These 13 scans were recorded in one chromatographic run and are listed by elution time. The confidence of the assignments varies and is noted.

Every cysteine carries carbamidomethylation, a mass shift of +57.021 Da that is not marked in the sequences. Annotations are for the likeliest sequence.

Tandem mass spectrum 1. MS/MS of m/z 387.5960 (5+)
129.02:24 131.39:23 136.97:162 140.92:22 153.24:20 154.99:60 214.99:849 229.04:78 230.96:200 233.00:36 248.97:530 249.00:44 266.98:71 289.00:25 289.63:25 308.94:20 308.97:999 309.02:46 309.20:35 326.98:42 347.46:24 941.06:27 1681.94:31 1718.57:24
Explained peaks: -
Peptide call: unidentified

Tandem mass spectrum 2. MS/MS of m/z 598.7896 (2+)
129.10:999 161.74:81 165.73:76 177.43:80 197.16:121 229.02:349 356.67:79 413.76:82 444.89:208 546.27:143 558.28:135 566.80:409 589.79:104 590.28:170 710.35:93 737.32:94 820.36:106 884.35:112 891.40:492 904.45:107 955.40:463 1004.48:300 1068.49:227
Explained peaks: 737.32 y6; 884.35 y7 +M[Oxidation]; 955.40 y8 +A; 1068.49 y9 +L; 546.27 b9^2; 820.36 y7-CH4SO; 891.40 y8-CH4SO; 1004.48 y9-CH4SO; 566.80 prec-CH4SO^2; 589.79 prec-H2O^2; 590.28 prec-NH3^2
Peptide call: KLAM[Oxidation]TREMNS
ID confidence: fair
Could also be: KLAMTREM[Oxidation]NS - speculative
The peaks do not settle the modification site.
Protein's organism: Homo sapiens

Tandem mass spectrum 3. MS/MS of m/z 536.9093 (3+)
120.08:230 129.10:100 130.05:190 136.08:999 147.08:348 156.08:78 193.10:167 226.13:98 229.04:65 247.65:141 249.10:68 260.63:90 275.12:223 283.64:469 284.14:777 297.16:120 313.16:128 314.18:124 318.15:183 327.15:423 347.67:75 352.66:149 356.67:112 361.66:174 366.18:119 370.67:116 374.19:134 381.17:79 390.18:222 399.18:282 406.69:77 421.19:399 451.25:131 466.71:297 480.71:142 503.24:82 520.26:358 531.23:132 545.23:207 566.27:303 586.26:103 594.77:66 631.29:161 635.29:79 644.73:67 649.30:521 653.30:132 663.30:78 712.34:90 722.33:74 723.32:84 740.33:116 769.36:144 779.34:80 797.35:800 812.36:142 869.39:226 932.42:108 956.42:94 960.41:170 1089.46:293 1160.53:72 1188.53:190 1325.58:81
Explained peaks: -
Peptide call: no reliable match

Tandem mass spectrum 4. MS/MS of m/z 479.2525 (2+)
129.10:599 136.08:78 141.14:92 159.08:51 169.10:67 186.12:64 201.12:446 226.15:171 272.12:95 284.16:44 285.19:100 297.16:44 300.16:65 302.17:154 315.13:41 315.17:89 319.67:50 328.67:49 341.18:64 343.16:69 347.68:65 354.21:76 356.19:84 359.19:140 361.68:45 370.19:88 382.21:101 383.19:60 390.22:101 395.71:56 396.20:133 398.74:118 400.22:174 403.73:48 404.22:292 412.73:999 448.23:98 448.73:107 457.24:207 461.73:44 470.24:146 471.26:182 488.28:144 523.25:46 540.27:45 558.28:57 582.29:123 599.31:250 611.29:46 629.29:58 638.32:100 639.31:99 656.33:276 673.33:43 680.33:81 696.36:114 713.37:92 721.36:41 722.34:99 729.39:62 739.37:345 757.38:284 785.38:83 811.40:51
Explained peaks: -
Peptide call: none found

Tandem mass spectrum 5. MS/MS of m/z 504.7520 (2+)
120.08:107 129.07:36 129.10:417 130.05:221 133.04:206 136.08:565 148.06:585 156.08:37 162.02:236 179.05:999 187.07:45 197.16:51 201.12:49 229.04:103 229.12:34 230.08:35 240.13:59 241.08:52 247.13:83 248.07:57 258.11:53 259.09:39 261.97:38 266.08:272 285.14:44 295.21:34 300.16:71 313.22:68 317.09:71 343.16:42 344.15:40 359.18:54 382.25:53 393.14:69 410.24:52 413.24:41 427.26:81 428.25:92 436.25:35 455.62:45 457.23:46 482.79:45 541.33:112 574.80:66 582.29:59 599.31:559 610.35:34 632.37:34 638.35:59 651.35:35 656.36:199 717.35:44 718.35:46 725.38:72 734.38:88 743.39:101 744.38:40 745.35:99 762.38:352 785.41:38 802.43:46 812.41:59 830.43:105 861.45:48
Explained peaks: 148.06 y1 +E; 247.13 y2 +V; 599.31 b5; 300.16 b5^2; 762.38 b6 +Y; 861.45 b7 +V; 130.05 y1-H2O; 229.12 y2-H2O; 240.13 b2-NH3; 582.29 b5-NH3; 745.35 b6-NH3; 734.38 a6; 343.16 int. IND; 393.14 int. NDY; 136.08 imm Y
Peptide call: KQINDYVE
ID confidence: fair
Probable co-eluting peptide: KALDLDSSC (2+), giving 179.05 y1; 266.08 y2; 313.22 b3; 428.25 b4; 541.33 b5; 656.36 b6; 743.39 b7; 830.43 b8

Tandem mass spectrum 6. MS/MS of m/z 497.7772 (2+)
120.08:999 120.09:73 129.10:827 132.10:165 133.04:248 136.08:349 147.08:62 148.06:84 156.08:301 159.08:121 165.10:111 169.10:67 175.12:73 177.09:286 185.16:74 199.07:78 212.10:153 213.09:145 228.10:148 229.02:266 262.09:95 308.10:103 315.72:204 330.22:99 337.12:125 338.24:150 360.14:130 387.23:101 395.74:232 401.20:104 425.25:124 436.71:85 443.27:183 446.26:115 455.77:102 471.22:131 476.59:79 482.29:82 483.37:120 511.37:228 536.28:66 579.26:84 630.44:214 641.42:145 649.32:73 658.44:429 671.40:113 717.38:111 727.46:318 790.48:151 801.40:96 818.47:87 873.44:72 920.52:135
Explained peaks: 177.09 y2 +TG; 337.12 y3 +C; 511.37 b4; 658.44 b5 +F; 818.47 b6 +C; 159.08 y2-H2O; 579.26 y5-H2O; 641.42 b5-NH3; 483.37 a4; 630.44 a5; 790.48 a6; 120.08 imm F; 133.04 imm C(cam)
Peptide call: KRLLFCTG
ID confidence: fair

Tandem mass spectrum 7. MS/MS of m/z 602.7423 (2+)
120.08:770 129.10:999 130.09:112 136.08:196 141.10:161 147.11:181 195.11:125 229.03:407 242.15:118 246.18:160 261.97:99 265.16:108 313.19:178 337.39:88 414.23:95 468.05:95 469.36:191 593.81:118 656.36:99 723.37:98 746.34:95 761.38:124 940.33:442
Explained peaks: 265.16 y2 +FV; 940.33 b8; 120.08 imm F
Peptide call: KMCASSCDFV
ID confidence: tentative

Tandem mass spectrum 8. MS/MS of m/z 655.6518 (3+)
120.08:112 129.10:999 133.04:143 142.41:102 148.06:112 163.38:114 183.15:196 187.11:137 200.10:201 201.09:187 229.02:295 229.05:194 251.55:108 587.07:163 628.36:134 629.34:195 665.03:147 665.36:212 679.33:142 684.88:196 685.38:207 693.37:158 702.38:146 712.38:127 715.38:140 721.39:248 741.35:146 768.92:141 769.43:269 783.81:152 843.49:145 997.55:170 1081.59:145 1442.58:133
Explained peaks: -
Peptide call: unidentified

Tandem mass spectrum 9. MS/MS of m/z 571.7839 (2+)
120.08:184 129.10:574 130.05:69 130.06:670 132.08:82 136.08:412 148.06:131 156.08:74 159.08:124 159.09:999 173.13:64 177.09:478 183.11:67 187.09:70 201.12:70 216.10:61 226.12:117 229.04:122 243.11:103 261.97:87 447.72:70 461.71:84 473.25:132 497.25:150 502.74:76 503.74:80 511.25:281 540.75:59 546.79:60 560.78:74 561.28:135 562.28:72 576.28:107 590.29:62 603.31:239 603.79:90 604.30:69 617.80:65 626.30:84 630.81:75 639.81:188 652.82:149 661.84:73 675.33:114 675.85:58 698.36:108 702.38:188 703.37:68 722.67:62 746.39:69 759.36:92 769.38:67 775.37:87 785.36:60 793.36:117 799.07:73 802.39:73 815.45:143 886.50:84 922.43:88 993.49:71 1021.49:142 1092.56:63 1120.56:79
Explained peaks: -
Peptide call: no confident match

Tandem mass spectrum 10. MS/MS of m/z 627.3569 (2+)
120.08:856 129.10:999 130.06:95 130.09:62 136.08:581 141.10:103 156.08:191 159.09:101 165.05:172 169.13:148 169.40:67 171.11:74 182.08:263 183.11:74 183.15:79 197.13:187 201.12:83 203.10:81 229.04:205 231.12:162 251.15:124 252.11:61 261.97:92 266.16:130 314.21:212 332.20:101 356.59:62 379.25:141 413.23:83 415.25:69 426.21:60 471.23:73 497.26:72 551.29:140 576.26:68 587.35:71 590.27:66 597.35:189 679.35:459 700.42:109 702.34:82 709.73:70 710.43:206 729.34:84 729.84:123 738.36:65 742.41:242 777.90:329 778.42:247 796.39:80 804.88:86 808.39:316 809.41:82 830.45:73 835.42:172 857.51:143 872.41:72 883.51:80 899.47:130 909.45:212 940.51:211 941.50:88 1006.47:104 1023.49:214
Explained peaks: -
Peptide call: unidentified

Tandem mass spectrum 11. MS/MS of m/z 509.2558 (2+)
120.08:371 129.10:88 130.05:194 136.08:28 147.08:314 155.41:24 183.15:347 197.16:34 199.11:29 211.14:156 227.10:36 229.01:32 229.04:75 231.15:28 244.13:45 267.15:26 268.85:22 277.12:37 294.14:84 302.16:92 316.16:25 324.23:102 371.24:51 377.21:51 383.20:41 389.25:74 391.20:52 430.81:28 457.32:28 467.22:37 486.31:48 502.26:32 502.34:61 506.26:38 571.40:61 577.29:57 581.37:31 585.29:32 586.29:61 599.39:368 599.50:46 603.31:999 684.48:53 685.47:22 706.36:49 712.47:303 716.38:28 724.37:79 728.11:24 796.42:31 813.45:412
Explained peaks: 147.08 y1 +Q; 294.14 y2 +F; 244.13 b2 +KD; 391.20 b3 +F; 577.29 b5 +SV; 724.37 b6 +F; 130.05 y1-NH3; 277.12 y2-NH3; 227.10 b2-NH3; 706.36 b6-H2O; 120.08 imm F
Peptide call: KDFSVFFQ
ID confidence: good
PTMs: none
Protein's organism: Homo sapiens
Residues the ladder does not order: K1-D2, S4-V5
Probable co-eluting peptide: KFIPLIPIPERTT (3+), giving 377.21 y3; 389.25 b3; 486.31 b4; 506.26 y4; 599.39 b5; 603.31 y5; 712.47 b6; 813.45 y7

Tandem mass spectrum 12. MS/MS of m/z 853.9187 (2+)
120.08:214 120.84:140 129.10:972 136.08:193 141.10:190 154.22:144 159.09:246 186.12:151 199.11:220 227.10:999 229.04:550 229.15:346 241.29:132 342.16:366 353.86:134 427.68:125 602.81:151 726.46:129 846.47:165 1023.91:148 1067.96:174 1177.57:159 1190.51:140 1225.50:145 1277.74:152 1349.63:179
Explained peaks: -
Peptide call: no peptide assigned

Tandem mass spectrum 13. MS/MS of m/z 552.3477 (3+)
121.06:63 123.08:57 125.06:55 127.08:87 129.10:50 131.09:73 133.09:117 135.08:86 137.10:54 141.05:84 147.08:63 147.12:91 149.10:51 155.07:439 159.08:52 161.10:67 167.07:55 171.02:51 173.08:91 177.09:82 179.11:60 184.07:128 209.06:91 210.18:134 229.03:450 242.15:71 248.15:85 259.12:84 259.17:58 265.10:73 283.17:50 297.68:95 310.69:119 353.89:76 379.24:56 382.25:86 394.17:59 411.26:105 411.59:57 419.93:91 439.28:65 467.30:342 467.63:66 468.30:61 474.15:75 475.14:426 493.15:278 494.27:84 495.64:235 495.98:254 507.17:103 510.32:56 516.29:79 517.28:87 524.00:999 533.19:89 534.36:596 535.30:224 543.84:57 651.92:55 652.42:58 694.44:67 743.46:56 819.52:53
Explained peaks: -
Peptide call: none found

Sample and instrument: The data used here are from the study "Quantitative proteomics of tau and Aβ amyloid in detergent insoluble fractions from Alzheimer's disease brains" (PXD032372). Sample from Homo sapiens. Recorded for this sample: material: frontal cortex; clinical group: Alzheimer's disease. The proteins were cleaved with Lys-N. Instrument used: Orbitrap Eclipse. Fragmentation used: HCD.